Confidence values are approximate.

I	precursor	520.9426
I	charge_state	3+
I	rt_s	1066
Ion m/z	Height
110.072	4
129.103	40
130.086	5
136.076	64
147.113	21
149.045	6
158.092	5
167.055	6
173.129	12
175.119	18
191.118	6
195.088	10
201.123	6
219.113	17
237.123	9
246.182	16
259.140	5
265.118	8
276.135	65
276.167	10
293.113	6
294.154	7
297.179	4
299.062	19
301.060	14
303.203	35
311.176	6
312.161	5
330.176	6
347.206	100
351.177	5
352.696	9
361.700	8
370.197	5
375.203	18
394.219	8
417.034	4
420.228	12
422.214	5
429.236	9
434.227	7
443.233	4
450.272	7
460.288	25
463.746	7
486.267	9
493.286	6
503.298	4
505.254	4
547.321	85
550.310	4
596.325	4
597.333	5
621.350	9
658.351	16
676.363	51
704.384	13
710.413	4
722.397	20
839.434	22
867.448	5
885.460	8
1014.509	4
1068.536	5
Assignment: AKGHVGATYESIATR - 98%
Modifications: none
Calculated mass: 1559.8056 Da
Error: +0.2 ppm
Bond coverage: 11 of 14
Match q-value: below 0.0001
Source protein: Carnitine O-acetyltransferase (FRAAL1805, Q0RPS4)
Position in protein: 431-445
Measured neutral mass: 1559.806 Da
Residues whose order the peaks leave open: A1-H4
Marked peaks: imm. H = 110.07; imm. Y = 136.08; y1-NH3 = 158.09; SI-CO internal = 173.13; y1 = 175.12; GH internal = 195.09; SI internal = 201.12; TY-CO internal = 237.12; y2-NH3 = 259.14; TY internal = 265.12; y2 = 276.17; YE internal = 293.11; GHV internal = 294.15; b7^2+ = 311.18; y3-NH3 = 330.18; y3 = 347.21; GHVG internal = 351.18; b8-H2O^2+ = 352.70; b8^2+ = 361.70; b4 = 394.22; b9-H2O^2+ = 434.23; b9^2+ = 443.23; y4 = 460.29; b5 = 493.29; y5 = 547.32; b6 = 550.31; b7 = 621.35; y6-H2O = 658.35; y6 = 676.36; b8-H2O = 704.38; b8 = 722.40; y7 = 839.43; b9-H2O = 867.45; b9 = 885.46; b10 = 1014.51; y10 = 1068.54

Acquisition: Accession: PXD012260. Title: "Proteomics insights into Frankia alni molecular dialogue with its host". The sample comes from Frankia alni ACN14a. Sample conditions: strain: ACN14a. Proteolysis was carried out with trypsin. Instrument: Q Exactive.